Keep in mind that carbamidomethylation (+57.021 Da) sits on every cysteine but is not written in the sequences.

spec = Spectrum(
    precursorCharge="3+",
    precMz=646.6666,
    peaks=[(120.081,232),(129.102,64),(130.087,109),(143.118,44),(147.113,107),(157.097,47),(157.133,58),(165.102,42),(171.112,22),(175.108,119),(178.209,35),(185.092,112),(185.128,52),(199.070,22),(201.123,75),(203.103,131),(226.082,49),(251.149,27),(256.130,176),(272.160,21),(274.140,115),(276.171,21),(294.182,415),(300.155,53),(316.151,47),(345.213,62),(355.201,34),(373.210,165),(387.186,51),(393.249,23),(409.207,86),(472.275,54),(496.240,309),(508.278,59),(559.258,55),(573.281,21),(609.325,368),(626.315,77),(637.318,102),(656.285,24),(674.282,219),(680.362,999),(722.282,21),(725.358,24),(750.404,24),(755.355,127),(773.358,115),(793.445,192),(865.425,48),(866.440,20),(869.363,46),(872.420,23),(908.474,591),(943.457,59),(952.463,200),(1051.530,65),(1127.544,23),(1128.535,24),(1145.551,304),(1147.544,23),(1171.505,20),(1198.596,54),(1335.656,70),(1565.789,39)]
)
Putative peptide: TTAVVN[Ammonia-loss]GEFKDIALSDFK [30%]; or anything else [70%]
Annotation: 120.081 (immonium F) | 129.102 (y1-H2O) | 130.087 (y1-NH3) | 143.118 (internal AV-CO) | 147.113 (y1) | 157.133 (internal IA-CO) | 171.112 (internal AV) | 175.108 (a2) | 185.092 (b2-H2O) | 185.128 (internal IA) | 201.123 (internal LS) | 203.103 (b2) | 256.130 (b3-H2O) | 272.160 (internal TAV) | 274.140 (b3) | 276.171 (y2-H2O) | 294.182 (y2) | 300.155 (internal DIA) | 316.151 (internal LSD) | 345.213 (a4) | 355.201 (b4-H2O) | 373.210 (b4) | 387.186 (internal ALSD) | 409.207 (y3) | 472.275 (b5) | 496.240 (y4) | 573.281 (b11 2+) | 609.325 (y5) | 626.315 (b7) | 680.362 (y6) | 725.358 (y13-NH3 2+) | 755.355 (b8) | 793.445 (y7) | 908.474 (y8) | 1127.544 (b11-H2O) | 1128.535 (b11-NH3) | 1145.551 (b11) | 1565.789 (y14)

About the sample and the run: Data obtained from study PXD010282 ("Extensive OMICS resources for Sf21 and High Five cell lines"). Species listed for the study: Spodoptera frugiperda and Trichoplusia ni. The sample: strain: High Five; material: cells; extract: tryptic peptides, high pH reversed-phase prefractionated; method: MaxQuant Andromeda peak list, HCD FTMS. The sample was digested using trypsin. Fragment peaks have been charge-reduced to 1+ wherever their charge could be determined.